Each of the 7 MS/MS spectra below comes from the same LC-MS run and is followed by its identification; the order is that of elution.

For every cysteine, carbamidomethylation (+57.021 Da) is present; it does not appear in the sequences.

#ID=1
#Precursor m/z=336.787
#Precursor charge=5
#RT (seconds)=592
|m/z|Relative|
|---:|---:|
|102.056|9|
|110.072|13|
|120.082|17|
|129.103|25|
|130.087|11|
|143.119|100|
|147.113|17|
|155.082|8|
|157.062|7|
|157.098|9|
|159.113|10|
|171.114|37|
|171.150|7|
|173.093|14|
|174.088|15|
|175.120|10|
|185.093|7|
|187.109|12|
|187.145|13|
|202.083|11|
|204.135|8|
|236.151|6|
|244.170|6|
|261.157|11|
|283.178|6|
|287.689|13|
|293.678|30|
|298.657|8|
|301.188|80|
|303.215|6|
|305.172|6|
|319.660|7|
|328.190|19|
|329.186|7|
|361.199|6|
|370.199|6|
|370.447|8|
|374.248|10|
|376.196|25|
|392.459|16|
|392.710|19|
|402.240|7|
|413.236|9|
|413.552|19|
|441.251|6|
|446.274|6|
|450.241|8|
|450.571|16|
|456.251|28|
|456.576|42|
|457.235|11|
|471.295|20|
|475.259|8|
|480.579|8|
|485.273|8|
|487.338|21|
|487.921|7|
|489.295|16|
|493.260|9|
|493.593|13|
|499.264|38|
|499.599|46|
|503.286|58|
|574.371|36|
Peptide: LAEERHNRLEERK
Conf.: 90%
Modified residues: none
Calculated mass: 1678.8863 Da
Matched intensity: 20%
Cleavages seen: 6 of 12
From protein: Eukaryotic translation initiation factor 3 subunit A (EIF3A, Q14152)
Residues: 783-795
Annotated peaks: 147.113 -> y1, 303.215 -> y2, 361.199 -> y8^3, 413.236 -> y9^3, 456.251 -> y10^3, 499.264 -> y11^3, 129.103 -> y1-H2O, 130.087 -> y1-NH3, 329.186 -> y5-NH3^2, 102.056 -> imm. E, 110.072 -> imm. H, 499.599 -> y11^3 isotope

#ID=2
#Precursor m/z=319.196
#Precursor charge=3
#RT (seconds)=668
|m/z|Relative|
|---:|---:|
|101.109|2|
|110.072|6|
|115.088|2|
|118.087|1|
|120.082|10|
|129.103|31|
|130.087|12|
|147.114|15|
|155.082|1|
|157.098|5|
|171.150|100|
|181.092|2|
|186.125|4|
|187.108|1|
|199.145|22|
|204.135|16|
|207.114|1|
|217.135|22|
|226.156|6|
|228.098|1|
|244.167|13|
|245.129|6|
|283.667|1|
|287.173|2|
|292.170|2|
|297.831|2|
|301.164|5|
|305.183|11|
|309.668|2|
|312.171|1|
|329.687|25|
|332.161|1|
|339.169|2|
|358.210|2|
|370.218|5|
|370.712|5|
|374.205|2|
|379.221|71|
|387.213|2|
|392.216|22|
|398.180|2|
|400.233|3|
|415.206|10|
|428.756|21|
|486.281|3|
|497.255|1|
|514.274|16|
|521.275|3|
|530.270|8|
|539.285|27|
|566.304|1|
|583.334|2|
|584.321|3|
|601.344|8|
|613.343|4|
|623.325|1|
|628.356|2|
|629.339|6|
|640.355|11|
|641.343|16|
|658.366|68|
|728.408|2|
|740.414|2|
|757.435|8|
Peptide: VVVGSRNPK
Conf.: 99%
Modified residues: none
Calculated mass: 954.5611 Da
Matched intensity: 71%
Cleavages seen: 7 of 8
From protein: Metalloreductase STEAP3 (STEAP3, Q658P3)
Residues: 54-62
Annotated peaks: 147.114 -> y1, 244.167 -> y2, 358.210 -> y3, 601.344 -> y5, 658.366 -> y6, 329.687 -> y6^2, 757.435 -> y7, 379.221 -> y7^2, 428.756 -> y8^2, 199.145 -> b2, 129.103 -> y1-H2O, 130.087 -> y1-NH3, 226.156 -> y2-H2O, 583.334 -> y5-H2O, 584.321 -> y5-NH3, 292.170 -> y5-H2O^2, 640.355 -> y6-H2O, 641.343 -> y6-NH3, 740.414 -> y7-NH3, 370.218 -> y7-H2O^2, 370.712 -> y7-NH3^2, 171.150 -> a2, 157.098 -> int(VG), 301.164 -> int(GSR), 400.233 -> int(VGSR), 415.206 -> int(GSRN), 101.109 -> imm. K

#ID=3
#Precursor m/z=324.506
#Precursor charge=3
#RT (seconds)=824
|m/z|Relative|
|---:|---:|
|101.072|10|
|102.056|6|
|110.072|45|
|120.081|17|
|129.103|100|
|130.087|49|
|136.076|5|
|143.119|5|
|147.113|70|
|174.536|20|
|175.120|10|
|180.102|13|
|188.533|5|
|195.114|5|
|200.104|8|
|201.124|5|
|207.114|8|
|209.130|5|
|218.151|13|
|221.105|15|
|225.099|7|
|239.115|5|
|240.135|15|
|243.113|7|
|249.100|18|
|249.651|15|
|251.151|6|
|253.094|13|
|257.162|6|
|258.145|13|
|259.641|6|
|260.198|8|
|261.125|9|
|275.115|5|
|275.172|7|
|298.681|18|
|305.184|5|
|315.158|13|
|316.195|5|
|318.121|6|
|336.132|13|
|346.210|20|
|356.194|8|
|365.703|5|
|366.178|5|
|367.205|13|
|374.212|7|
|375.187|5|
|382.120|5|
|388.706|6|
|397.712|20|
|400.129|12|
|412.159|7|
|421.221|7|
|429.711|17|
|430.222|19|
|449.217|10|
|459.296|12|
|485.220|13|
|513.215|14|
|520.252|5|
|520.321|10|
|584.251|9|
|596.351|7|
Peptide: IM(ox)DHIAQK
Conf.: 99%
Modified residues: oxidation on M2
Calculated mass: 970.4906 Da
Matched intensity: 55%
Cleavages seen: 7 of 7
From protein: Solute carrier family 22 member 1 (SLC22A1, O15245)
Residues: 301-308
Annotated peaks: 147.113 -> y1, 275.172 -> y2, 346.210 -> y3, 459.296 -> y4, 596.351 -> y5, 298.681 -> y5^2, 356.194 -> y6^2, 429.711 -> y7^2, 261.125 -> b2, 513.215 -> b4, 129.103 -> y1-H2O, 130.087 -> y1-NH3, 257.162 -> y2-H2O, 258.145 -> y2-NH3, 397.712 -> y7-CH4SO^2, 449.217 -> b4-CH4SO, 485.220 -> a4, 366.178 -> int(DHI), 400.129 -> int(M(ox)DH), 101.072 -> imm. Q, 110.072 -> imm. H

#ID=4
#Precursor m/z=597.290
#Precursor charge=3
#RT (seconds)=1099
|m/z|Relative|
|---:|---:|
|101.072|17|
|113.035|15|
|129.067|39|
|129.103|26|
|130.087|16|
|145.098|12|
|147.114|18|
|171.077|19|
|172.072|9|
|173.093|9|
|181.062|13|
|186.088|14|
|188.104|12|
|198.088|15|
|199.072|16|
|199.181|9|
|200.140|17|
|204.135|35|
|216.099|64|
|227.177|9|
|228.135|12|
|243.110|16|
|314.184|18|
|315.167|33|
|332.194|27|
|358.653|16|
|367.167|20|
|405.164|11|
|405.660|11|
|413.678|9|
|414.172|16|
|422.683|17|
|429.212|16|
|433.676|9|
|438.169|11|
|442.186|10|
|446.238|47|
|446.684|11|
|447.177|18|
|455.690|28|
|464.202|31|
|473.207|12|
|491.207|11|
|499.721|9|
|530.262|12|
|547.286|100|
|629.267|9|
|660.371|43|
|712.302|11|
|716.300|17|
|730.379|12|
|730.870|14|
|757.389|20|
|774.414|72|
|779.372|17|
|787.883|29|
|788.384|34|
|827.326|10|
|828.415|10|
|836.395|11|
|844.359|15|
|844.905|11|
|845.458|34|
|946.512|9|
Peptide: TNDDRNQTANLTNQGK
Conf.: 99%
Modified residues: none
Calculated mass: 1788.8351 Da
Matched intensity: 76%
Cleavages seen: 12 of 15
From protein: Solute carrier organic anion transporter family member 1B3 (SLCO1B3, Q9NPD5)
Residues: 301-316
Annotated peaks: 147.114 -> y1, 204.135 -> y2, 332.194 -> y3, 446.238 -> y4, 547.286 -> y5, 660.371 -> y6, 774.414 -> y7, 845.458 -> y8, 787.883 -> y14^2, 844.905 -> y15^2, 216.099 -> b2, 716.300 -> b6, 358.653 -> b6^2, 844.359 -> b7, 422.683 -> b7^2, 473.207 -> b8^2, 129.103 -> y1-H2O, 130.087 -> y1-NH3, 314.184 -> y3-H2O, 315.167 -> y3-NH3, 429.212 -> y4-NH3, 530.262 -> y5-NH3, 757.389 -> y7-NH3, 779.372 -> y14-NH3^2, 836.395 -> y15-NH3^2, 198.088 -> b2-H2O, 199.072 -> b2-NH3, 827.326 -> b7-NH3, 413.678 -> b7-H2O^2, 414.172 -> b7-NH3^2, 464.202 -> b8-H2O^2, 499.721 -> b9-H2O^2, 188.104 -> a2, 145.098 -> int(TA-CO), 173.093 -> int(TA), 186.088 -> int(AN), 200.140 -> int(NL-CO), 228.135 -> int(NL), 243.110 -> int(NQ), 101.072 -> imm. Q, 788.384 -> y14^2 isotope

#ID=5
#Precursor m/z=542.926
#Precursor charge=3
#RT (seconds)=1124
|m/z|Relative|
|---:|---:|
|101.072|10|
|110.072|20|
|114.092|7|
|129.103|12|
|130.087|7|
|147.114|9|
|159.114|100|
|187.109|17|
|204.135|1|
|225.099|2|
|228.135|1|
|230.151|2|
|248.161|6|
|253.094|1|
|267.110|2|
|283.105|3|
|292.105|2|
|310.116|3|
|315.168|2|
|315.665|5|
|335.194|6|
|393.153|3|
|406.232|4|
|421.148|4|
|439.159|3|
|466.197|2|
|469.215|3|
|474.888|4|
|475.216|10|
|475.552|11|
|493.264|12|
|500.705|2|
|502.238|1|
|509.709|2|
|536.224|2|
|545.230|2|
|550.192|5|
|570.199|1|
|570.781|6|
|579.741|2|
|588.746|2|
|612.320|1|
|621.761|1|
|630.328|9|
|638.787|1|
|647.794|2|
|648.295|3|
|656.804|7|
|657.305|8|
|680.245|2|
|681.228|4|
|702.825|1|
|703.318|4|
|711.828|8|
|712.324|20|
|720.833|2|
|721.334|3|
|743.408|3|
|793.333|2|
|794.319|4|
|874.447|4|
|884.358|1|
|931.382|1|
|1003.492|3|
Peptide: SVQGDHEMIHSASTK
Conf.: 99%
Modified residues: none
Calculated mass: 1625.7468 Da
Matched intensity: 77%
Cleavages seen: 12 of 14
From protein: 7-alpha-hydroxycholest-4-en-3-one 12-alpha-hydroxylase (CYP8B1, Q9UNU6)
Residues: 115-129
Annotated peaks: 147.114 -> y1, 248.161 -> y2, 335.194 -> y3, 406.232 -> y4, 493.264 -> y5, 630.328 -> y6, 315.665 -> y6^2, 743.408 -> y7, 874.447 -> y8, 1003.492 -> y9, 570.781 -> y10^2, 656.804 -> y12^2, 720.833 -> y13^2, 187.109 -> b2, 315.168 -> b3, 884.358 -> b8, 129.103 -> y1-H2O, 130.087 -> y1-NH3, 230.151 -> y2-H2O, 647.794 -> y12-H2O^2, 648.295 -> y12-NH3^2, 711.828 -> y13-H2O^2, 712.324 -> y13-NH3^2, 159.114 -> a2, 225.099 -> int(HS), 228.135 -> int(VQ), 253.094 -> int(DH), 267.110 -> int(HE), 310.116 -> int(GDH), 439.159 -> int(GDHE), 101.072 -> imm. Q, 110.072 -> imm. H, 657.305 -> y12^2 isotope, 721.334 -> y13^2 isotope

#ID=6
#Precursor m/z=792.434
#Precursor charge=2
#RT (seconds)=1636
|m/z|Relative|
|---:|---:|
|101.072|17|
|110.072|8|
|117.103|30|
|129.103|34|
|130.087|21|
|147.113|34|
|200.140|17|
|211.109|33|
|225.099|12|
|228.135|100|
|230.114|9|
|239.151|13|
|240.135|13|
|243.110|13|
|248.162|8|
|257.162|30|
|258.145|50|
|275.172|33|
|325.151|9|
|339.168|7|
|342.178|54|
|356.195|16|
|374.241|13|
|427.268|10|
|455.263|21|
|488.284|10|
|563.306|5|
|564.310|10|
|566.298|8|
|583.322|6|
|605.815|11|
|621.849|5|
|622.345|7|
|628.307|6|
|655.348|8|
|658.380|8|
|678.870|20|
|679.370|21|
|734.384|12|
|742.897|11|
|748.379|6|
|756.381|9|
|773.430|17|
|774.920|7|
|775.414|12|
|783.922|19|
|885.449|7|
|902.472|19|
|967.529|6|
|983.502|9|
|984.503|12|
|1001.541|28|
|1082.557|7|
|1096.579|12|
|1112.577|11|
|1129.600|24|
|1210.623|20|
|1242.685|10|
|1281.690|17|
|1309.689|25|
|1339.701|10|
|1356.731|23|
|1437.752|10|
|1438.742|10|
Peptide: VQNLQVERENVQK
Conf.: 99%
Modified residues: none
Calculated mass: 1582.8427 Da
Matched intensity: 82%
Cleavages seen: 12 of 12
From protein: Calmin (CLMN, Q96JQ2)
Residues: 23-35
Annotated peaks: 147.113 -> y1, 275.172 -> y2, 374.241 -> y3, 488.284 -> y4, 773.430 -> y6, 902.472 -> y7, 1001.541 -> y8, 1129.600 -> y9, 1242.685 -> y10, 621.849 -> y10^2, 1356.731 -> y11, 678.870 -> y11^2, 742.897 -> y12^2, 228.135 -> b2, 342.178 -> b3, 455.263 -> b4, 583.322 -> b5, 967.529 -> b8, 1096.579 -> b9, 1210.623 -> b10, 605.815 -> b10^2, 1309.689 -> b11, 655.348 -> b11^2, 1437.752 -> b12, 129.103 -> y1-H2O, 130.087 -> y1-NH3, 257.162 -> y2-H2O, 258.145 -> y2-NH3, 885.449 -> y7-NH3, 1112.577 -> y9-NH3, 1339.701 -> y11-NH3, 734.384 -> y12-NH3^2, 211.109 -> b2-NH3, 325.151 -> b3-NH3, 566.298 -> b5-NH3, 200.140 -> a2, 427.268 -> a4, 1281.690 -> a11, 783.922 -> prec-NH3^2, 243.110 -> int(QN), 356.195 -> int(QNL), 101.072 -> imm. Q, 622.345 -> y10^2 isotope, 679.370 -> y11^2 isotope

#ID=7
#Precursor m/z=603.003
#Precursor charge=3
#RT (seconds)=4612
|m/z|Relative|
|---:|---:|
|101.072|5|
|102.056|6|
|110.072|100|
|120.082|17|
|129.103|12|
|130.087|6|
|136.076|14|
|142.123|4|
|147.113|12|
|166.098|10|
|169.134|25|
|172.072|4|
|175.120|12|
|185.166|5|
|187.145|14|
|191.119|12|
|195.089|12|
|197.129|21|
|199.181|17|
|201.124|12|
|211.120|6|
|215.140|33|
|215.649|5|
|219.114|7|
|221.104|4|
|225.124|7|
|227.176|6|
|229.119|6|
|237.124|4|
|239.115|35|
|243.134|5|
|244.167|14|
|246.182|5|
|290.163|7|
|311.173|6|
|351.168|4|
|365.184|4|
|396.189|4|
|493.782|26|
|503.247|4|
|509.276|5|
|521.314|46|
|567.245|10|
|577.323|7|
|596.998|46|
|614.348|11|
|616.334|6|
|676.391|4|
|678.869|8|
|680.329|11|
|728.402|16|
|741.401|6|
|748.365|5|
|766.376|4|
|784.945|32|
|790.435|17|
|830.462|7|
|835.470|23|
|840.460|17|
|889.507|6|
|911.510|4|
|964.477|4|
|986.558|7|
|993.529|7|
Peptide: HTLVEADIGIQAERVR
Conf.: 99%
Modified residues: none
Calculated mass: 1805.9748 Da
Matched intensity: 56%
Cleavages seen: 8 of 15
From protein: Spectrin beta chain, non-erythrocytic 1 (SPTBN1, Q01082)
Residues: 570-585
Annotated peaks: 175.120 -> y1, 215.649 -> y3^2, 521.314 -> y9^2, 614.348 -> y11^2, 678.869 -> y12^2, 728.402 -> y13^2, 784.945 -> y14^2, 835.470 -> y15^2, 239.115 -> b2, 766.376 -> b7, 741.401 -> y6-NH3, 911.510 -> y8-NH3, 221.104 -> b2-H2O, 748.365 -> b7-H2O, 211.120 -> a2, 596.998 -> prec-H2O^3, 187.145 -> int(TL-CO), 197.129 -> int(TL-H2O), 201.124 -> int(VE-CO), 215.140 -> int(TL), 229.119 -> int(VE), 101.072 -> imm. Q, 102.056 -> imm. E, 110.072 -> imm. H

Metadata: Sample: Homo sapiens. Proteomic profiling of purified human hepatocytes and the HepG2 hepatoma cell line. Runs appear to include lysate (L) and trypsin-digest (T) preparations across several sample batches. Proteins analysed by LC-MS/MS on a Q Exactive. The sample: method: Q Exactive, LC-MS/MS. Protease used: trypsin. Fragmented by HCD.